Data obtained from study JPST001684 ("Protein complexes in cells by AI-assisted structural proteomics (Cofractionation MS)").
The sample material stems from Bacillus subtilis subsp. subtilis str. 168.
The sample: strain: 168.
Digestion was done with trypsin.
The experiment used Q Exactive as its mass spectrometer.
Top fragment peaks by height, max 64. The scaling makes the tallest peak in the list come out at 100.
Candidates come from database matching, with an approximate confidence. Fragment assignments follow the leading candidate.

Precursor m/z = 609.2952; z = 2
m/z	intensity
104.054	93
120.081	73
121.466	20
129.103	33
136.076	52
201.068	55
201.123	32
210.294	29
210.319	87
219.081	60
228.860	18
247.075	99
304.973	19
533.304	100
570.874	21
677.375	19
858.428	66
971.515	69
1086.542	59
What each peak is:
- 104.054: imm(M)
- 201.123: int IS
- 219.081: a2
- 247.075: b2
- 533.304: y5
- 858.428: y8
- 971.515: y9
- 1086.542: y10
Interpretation: MDIN(-17.03)DISITGR, 0.40; else anything else, 0.60
Observed mass: 1216.576 Da